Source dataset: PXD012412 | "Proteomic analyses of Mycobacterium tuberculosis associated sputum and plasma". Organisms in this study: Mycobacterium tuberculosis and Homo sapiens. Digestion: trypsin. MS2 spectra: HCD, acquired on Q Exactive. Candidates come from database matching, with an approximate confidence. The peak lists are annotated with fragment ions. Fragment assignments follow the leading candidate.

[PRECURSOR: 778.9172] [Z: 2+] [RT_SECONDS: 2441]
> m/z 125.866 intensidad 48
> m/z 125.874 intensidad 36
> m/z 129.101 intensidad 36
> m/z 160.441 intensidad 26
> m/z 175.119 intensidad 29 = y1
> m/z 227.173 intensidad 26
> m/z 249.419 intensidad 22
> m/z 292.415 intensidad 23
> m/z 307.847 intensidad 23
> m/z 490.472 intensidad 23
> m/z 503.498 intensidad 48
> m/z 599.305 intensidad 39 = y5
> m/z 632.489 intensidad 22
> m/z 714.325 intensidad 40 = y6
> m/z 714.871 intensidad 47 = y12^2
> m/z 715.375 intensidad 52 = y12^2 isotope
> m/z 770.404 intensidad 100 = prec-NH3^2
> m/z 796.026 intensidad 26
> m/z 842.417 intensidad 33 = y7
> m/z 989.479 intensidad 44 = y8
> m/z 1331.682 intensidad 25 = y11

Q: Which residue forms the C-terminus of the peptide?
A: That is arginine (R).

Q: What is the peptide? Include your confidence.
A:
1) KPVDKFKDCHLAR, almost certain, 99%